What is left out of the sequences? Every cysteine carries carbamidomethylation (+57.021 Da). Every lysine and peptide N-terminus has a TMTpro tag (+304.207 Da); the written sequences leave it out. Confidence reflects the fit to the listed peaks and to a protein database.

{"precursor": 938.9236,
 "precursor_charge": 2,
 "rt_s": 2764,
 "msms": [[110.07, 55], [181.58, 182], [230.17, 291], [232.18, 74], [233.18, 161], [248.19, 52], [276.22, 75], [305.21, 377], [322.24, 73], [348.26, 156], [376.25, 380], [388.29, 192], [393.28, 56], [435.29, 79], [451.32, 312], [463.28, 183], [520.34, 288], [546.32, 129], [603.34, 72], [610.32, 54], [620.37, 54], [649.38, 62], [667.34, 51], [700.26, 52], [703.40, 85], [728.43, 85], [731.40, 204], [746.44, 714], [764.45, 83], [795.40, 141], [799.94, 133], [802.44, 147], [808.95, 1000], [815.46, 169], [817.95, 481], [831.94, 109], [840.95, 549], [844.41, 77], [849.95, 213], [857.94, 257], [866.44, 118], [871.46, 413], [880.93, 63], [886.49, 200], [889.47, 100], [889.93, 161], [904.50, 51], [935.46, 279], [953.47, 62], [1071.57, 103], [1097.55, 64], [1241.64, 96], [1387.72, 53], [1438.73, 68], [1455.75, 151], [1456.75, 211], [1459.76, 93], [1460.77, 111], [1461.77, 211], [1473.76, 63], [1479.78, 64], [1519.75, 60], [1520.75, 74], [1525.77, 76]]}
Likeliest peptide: ASM(ox)GQAS(ph)PES(ph)K
Chance of being right: 0.99
PTMs: oxidation on M3, phosphorylation on S7 and phosphorylation on S10 | Chemical formula: C59[13C]14H125N15[15N]4O31P2S | Monoisotopic mass: 1875.8336 Da | Precursor mass error: -0.5 ppm | Matched intensity: 37% | Bond coverage: 8 of 10 | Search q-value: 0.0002 | Protein: Plexin domain-containing protein 2 (Plxdc2, Q9DC11) | Protein positions: 80-90
Annotation: 746.44 y(4)-98; 376.25 b(1); 305.21 cleaved tag; 451.32 y(1); 520.34 y(2)-98; 935.46 b(7)-98; 731.40 b(5)-64; 463.28 b(2); 889.93 precursor-98^2; 348.26 a(1); 802.44 b(6)-64; 795.40 b(5); 546.32 b(3)-64; 866.44 b(6); 435.29 a(2); 844.41 y(4); 603.34 b(4)-64; 649.38 y(3)-98; 610.32 b(3); 667.34 b(4)

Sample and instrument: Species of origin: Mus musculus. Sample conditions: material: bone marrow-derived macrophages. Proteins were proteolysed with trypsin. These are HCD spectra acquired on Orbitrap Eclipse.